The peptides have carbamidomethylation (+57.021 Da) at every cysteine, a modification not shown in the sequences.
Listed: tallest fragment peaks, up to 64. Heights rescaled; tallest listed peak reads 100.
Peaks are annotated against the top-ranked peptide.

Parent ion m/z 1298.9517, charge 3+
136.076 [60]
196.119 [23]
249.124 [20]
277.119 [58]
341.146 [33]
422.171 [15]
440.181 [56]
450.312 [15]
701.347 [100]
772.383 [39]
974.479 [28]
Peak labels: 701.35 y6 | 772.38 y7 +A | 974.48 y9 +TT | 277.12 b2 +EF | 440.18 b3 +Y | 422.17 b3-H2O | 249.12 a2 | 341.15 int(PDQ) | 136.08 Imm-Y
Shortlist:
1. EFYLFPTVFDENESLLLDDNIQMFTTAPDQVDK: 0.60
Measured neutral mass: 3893.833 Da

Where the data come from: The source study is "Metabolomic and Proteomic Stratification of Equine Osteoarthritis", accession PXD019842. The sample was obtained from Equus caballus. Enzyme used for proteolysis: trypsin. Instrument for these spectra: Q Exactive.